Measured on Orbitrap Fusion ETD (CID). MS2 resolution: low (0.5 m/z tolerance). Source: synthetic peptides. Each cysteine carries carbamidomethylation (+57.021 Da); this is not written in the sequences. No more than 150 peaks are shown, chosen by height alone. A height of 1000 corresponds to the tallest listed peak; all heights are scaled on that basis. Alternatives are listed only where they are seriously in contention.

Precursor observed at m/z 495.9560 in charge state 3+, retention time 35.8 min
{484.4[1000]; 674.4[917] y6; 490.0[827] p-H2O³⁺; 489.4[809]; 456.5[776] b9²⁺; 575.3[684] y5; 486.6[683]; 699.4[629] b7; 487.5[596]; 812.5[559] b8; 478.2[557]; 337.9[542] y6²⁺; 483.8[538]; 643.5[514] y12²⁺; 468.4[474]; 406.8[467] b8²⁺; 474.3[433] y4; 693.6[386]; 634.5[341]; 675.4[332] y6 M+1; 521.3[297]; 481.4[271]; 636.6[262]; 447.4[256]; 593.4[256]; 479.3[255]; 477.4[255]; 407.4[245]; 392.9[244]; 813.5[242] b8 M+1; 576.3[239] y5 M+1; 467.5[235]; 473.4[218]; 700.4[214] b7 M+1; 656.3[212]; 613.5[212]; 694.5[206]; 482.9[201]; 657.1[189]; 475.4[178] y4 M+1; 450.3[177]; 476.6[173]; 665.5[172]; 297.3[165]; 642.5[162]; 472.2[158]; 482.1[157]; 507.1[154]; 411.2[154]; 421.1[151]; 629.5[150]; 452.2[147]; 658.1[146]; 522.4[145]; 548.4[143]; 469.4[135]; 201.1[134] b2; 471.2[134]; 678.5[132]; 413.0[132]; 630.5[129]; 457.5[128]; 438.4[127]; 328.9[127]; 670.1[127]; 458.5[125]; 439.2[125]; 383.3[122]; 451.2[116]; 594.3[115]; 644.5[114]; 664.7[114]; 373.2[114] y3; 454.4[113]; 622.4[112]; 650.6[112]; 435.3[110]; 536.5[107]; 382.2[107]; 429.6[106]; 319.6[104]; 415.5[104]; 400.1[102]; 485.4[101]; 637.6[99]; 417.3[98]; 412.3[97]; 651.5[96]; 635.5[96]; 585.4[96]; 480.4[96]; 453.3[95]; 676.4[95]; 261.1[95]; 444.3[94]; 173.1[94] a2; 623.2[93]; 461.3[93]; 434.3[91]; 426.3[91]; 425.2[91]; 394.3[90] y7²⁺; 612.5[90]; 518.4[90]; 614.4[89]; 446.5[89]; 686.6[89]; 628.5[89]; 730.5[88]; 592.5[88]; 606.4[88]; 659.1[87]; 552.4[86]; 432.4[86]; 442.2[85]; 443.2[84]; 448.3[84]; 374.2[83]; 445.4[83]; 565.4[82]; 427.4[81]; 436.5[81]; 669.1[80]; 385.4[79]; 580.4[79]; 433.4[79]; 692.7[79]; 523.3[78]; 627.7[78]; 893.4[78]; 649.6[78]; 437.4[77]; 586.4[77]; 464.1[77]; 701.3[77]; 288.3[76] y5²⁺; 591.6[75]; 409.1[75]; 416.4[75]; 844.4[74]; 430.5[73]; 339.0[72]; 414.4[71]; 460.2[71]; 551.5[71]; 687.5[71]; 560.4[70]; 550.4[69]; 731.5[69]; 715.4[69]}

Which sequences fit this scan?
SIAKADLIVTTPEK, probability 0.99